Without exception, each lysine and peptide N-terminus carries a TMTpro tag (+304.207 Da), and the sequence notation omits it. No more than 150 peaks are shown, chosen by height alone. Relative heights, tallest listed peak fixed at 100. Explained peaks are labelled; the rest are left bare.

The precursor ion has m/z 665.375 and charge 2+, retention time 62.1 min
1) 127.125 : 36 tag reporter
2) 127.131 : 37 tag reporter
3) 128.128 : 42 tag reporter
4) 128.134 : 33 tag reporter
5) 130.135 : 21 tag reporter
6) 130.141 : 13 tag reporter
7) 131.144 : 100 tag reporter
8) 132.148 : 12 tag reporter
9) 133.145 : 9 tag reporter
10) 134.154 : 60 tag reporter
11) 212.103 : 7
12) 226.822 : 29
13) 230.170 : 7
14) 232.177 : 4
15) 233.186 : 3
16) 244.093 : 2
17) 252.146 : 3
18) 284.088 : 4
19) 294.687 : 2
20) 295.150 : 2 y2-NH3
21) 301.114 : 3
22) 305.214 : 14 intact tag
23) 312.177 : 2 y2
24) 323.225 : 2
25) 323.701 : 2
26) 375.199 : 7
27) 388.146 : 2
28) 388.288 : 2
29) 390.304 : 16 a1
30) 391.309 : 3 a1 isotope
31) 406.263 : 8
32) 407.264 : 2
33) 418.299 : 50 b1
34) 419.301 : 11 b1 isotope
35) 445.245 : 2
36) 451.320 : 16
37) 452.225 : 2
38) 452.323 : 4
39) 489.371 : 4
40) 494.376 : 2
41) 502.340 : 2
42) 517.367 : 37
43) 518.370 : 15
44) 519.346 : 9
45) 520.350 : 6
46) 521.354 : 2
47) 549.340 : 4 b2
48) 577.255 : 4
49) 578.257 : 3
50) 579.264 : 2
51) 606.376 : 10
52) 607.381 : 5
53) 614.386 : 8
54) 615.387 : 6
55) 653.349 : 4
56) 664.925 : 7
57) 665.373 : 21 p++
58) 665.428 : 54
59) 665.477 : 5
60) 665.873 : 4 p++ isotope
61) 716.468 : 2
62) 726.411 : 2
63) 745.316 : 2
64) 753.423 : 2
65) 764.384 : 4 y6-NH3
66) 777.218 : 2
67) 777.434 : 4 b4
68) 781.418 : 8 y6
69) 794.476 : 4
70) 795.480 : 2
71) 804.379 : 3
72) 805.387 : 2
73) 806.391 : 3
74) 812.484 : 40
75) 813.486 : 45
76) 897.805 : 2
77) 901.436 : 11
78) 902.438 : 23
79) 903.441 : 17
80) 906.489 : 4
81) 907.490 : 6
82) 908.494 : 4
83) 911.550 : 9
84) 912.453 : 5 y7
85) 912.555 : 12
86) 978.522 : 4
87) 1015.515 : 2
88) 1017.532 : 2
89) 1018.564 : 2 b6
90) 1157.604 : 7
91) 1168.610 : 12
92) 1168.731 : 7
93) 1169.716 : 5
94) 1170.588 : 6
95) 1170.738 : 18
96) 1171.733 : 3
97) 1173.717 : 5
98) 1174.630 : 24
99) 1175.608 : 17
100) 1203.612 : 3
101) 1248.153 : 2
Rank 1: IMPMLQHR
Match probability: 0.90
Chemical formula: C52[13C]7H101N15[15N]2O13S2
Bond coverage: 4 of 7
Further peaks fit a co-eluting peptide: TISGQDALPNISDAER (3+), giving y3 375.199, b2 519.346, y5 577.255, b3 606.376, y8 901.436, b6 906.489

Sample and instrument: The proteins were cleaved with trypsin. Instrument for these spectra: Orbitrap Fusion Lumos.